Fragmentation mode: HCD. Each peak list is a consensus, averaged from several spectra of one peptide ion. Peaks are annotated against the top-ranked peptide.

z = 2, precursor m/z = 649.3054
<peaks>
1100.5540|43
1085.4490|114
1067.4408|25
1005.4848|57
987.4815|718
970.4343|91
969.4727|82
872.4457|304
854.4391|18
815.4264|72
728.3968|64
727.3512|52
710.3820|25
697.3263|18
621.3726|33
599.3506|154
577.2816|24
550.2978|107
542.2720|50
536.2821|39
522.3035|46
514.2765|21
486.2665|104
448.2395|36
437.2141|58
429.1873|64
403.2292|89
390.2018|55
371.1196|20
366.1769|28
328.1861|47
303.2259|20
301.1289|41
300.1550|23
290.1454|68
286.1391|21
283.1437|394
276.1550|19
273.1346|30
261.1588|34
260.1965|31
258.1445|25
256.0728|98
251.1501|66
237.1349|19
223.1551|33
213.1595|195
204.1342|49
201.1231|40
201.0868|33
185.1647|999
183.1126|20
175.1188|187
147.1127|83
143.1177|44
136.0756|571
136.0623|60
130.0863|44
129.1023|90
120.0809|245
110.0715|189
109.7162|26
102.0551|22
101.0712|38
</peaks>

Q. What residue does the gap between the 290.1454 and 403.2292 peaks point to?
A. The gap is 113.0838, which matches leucine or isoleucine (L/I), residue mass 113.0841.

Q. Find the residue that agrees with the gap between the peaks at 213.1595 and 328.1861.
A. For a gap of 115.0266, the match is aspartate (D), with residue mass 115.0269.

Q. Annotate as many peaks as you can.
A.
mz,ion
102.0551,immonium E
175.1188,y1
185.1647,a2
213.1595,b2
286.1391,IDG internal
290.1454,y2
328.1861,b3
403.2292,y3
486.2665,y4-H3PO4
599.3506,y5-H3PO4
697.3263,y5
728.3968,y6-H3PO4
815.4264,y7-H3PO4
872.4457,y8-H3PO4
987.4815,y9-H3PO4
1067.4408,y9-H2O
1085.4490,y9
1100.5540,y10-H3PO4

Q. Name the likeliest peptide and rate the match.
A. VIDGSELT[+79.9663]LDR [99%]

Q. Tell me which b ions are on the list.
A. b2 and b3.

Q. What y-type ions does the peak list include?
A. y1, y2, y3, y5 and y9.

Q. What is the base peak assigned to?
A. For m/z 185.1647, the assignment is a2: the first 2 residues (VI), charge 1+, minus CO.